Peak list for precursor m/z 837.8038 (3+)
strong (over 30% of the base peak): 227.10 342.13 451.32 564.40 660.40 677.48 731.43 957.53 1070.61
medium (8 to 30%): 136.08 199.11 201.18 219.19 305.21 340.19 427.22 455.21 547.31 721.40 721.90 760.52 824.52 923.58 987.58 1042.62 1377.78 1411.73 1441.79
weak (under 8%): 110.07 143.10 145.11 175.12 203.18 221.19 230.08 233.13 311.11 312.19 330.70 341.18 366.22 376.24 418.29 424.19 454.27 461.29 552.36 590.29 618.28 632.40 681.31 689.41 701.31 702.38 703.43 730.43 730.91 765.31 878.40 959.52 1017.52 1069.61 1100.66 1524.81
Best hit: (+304.21)-ANGLAPEIPEDLYM(+15.99)LIK(+304.21), firm, 99%
Modified residues: an iTRAQ 8-plex tag on the N-terminus, oxidation on M14 and an iTRAQ 8-plex tag on K17
Calculated monoisotopic mass: 2510.3916 Da
Mass error: -0.8 ppm
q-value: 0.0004
Precursor neutral mass: 2510.390 Da
Stretches of unproven order: N2-G3, P6-E7, P9-D11
Assignments: 451.32 [y1], 564.40 [y2], 677.48 [y3], 824.52 [y4], 987.58 [y5], 1100.66 [y6], 1441.79 [y9], 721.40 [y9(2+)], 376.24 [b1], 547.31 [b3], 660.40 [b4], 731.43 [b5], 957.53 [b7], 1070.61 [b8], 1411.73 [b11], 1524.81 [b12], 760.52 [y4-CH4SO], 923.58 [y5-CH4SO], 1377.78 [y9-CH4SO], 632.40 [a4], 703.43 [a5], 1042.62 [a8], 199.11 [internal PE-CO], 227.10 [internal PE], 311.11 [internal YM(+15.99)], 340.19 [internal PEI], 342.13 [internal PED], 455.21 [internal IPED], 618.28 [internal PEDLY], 681.31 [internal PEIPED], 765.31 [internal PEDLYM(+15.99)], 136.08 [imm(Y)], 305.21 [whole tag], 721.90 [y9(2+) isotope]

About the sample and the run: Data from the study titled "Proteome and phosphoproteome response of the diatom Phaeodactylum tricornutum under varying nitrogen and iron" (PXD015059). Material from Phaeodactylum tricornutum was analysed. Recorded for this sample: material: cells. Digestion of the proteins employed trypsin. These spectra were measured on LTQ Orbitrap Velos.